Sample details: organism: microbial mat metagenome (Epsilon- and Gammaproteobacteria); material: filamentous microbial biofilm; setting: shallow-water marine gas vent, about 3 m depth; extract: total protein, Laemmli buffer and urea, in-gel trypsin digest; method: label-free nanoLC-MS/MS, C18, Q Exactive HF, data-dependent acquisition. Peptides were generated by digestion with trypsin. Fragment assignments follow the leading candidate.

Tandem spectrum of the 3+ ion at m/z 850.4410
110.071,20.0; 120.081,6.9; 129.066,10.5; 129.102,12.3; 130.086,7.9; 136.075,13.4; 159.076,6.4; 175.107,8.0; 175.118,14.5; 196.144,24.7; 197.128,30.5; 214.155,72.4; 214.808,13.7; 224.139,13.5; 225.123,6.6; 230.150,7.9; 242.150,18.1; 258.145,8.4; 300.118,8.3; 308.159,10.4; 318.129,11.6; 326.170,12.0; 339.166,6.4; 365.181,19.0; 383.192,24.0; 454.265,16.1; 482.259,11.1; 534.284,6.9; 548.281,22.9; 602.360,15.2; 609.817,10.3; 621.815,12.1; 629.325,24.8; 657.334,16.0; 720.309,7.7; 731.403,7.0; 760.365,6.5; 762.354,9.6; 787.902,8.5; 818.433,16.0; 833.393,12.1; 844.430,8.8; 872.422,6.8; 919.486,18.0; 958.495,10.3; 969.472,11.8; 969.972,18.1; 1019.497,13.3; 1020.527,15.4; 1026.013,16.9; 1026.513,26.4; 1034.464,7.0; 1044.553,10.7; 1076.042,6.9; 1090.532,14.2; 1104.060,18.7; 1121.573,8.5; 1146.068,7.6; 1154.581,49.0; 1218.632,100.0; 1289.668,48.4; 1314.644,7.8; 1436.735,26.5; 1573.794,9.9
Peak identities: none made
Likeliest peptide: unidentified
Measured neutral mass: 2548.301 Da